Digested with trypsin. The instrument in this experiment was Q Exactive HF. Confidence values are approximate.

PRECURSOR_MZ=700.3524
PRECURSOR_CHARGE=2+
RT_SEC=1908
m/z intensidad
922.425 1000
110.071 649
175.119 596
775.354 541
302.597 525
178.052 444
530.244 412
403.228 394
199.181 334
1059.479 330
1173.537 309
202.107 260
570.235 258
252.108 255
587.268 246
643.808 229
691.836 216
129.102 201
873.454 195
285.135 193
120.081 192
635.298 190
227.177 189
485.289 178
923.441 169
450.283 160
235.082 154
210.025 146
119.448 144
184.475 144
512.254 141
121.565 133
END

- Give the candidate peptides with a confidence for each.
  ILNHFQEDIDR 99%

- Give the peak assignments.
  110.071 = Imm-H, 120.081 = Imm-F, 175.119 = y1, 199.181 = a2, 227.177 = b2, 252.108 = NH internal, 285.135 = HF internal, 403.228 = y3, 530.244 = y8++, 587.268 = y9++, 635.298 = y10-NH3++, 643.808 = y10++, 691.836 = precursor-NH3++, 775.354 = y6, 922.425 = y7, 1059.479 = y8, 1173.537 = y9

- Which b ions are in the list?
  b2.

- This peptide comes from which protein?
  AMP-dependent synthetase/ligase domain-containing protein (ASPBRDRAFT_43208, A0A1L9UJP5), residues 688 to 698.